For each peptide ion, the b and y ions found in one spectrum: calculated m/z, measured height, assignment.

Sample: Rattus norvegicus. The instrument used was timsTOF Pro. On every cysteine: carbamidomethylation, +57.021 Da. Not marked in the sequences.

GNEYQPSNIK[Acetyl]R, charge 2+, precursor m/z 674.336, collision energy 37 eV
301.114; 34% b3
345.224; 28% y2
458.309; 20% y3
464.178; 15% b4
572.352; 25% y4
592.236; 22% b5
659.383; 10% y5
756.436; 100% y6
884.495; 18% y7
1047.558; 20% y8
1176.601; 12% y9

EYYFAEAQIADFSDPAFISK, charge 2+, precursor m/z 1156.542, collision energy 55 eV
234.145; 42% y2
347.229; 100% y3
565.334; 39% y5
662.387; 99% y6
777.414; 19% y7
864.446; 50% y8
1011.515; 51% y9
1115.504; 60% b9
1126.542; 9% y10
1186.542; 36% b10
1197.579; 34% y11
1301.568; 75% b11

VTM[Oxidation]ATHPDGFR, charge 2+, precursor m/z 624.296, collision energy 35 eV
201.123; 94% b2
348.159; 76% b3
379.209; 100% y3
494.236; 26% y4
520.244; 65% b5
591.289; 69% y5
657.302; 76% b6
728.347; 97% y6
829.395; 55% y7
900.432; 79% y8
1047.468; 58% y9

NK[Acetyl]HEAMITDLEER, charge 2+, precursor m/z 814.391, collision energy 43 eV
285.156; 55% b2
304.162; 33% y2
422.215; 100% b3
433.204; 26% y3
546.288; 57% y4
551.257; 72% b4
622.294; 38% b5
661.315; 15% y5
753.335; 37% b6
762.363; 85% y6
866.419; 21% b7
875.447; 41% y7
967.467; 15% b8
1006.487; 47% y8
1077.525; 52% y9
1082.494; 9% b9
1195.578; 10% b10
1206.567; 47% y10
1324.620; 7% b11
1343.626; 22% y11
1453.663; 7% b12

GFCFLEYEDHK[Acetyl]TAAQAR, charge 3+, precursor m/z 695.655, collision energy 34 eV
365.128; 72% b3
374.215; 28% y3
394.225; 64% y7++
445.252; 57% y4
462.754; 96% y8++
512.196; 15% b4
516.289; 51% y5
520.268; 79% y9++
584.789; 81% y10++
617.337; 100% y6
625.280; 75% b5
666.321; 79% y11++
730.842; 64% y12++
754.323; 22% b6
787.384; 100% y13++
787.442; 28% y7
860.918; 65% y14++
924.501; 44% y8
940.933; 57% y15++
1039.528; 19% y9
1168.571; 19% y10
1331.634; 32% y11
1460.676; 15% y12

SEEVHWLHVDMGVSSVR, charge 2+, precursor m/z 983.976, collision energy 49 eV
582.252; 36% b5
735.382; 100% y7
768.331; 62% b6
850.409; 57% y8
881.415; 31% b7
949.477; 44% y9
1086.536; 28% y10
1363.610; 45% b11
1385.699; 49% y12
1522.758; 64% y13

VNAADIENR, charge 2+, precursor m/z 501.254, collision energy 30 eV
289.162; 29% y2
418.204; 24% y3
471.220; 19% b5
531.289; 44% y4
646.315; 100% y5
717.353; 49% y6
788.390; 36% y7
902.433; 34% y8

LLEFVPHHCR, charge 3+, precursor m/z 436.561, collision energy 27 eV
236.608; 39% y3++
305.137; 100% y4++
335.150; 65% y2
353.664; 41% y5++
472.209; 42% y3
476.732; 44% y7++
541.253; 59% y8++
609.267; 23% y4
706.320; 71% y5
805.389; 26% y6
952.457; 32% y7